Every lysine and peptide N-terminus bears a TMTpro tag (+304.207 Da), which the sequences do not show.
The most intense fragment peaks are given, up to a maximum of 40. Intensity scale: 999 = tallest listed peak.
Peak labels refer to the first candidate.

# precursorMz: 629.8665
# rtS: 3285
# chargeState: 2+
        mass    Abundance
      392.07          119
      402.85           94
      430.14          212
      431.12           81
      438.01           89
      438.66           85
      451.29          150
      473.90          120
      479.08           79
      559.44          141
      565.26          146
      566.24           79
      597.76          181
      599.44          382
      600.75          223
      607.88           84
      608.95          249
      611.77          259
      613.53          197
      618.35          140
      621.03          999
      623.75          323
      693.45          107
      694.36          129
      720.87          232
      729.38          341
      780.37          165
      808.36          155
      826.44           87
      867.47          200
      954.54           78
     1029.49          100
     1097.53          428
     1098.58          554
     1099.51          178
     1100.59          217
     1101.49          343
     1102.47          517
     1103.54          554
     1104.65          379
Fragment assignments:
392.07: b1
451.29: y1 or a2
479.08: b2
565.26: y2
566.24: b3
618.35: y3-H2O
621.03: prec-H2O++
693.45: y4
694.36: b5
780.37: y5
808.36: b6
867.47: y6
Hits:
1. SSSGANK (confidence 0.99)
Mods: only the fixed ones; Molecular formula: C40[13C]14H93N11[15N]4O18; Monoisotopic mass: 1257.7174 Da; Error: +0.8 ppm; Share of listed intensity explained: 27%; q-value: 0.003; Protein match: Probable JmjC domain-containing histone demethylation protein 2C (Jmjd1c, Q69ZK6); Protein's organism: Mus musculus; Stretches of unproven order: G4-A5

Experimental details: The sample is from Mus musculus. The study asks how acute loss of H3K4me3, induced by auxin-triggered degradation of the SET1/COMPASS subunit DPY30 in mouse embryonic stem cells, affects RNA polymerase II transcription. In this dataset the RNA polymerase II interactome is compared between DMSO-treated (0 h) and auxin-treated (8 h) DPY30-mAID cells, using RNA polymerase II and IgG immunoprecipitations quantified together by TMTpro multiplexing. Sample details: strain: E14 embryonic stem cells, DPY30-mAID; material: cells; extract: immunoprecipitate; mixed conditions: vehicle (DMSO) 0 h and auxin 8 h; anti-RNA polymerase II and IgG control pull-downs. enzyme=trypsin. Instrument and fragmentation method: Orbitrap Fusion Lumos, CID. MS2 resolution: low (0.5 m/z tolerance).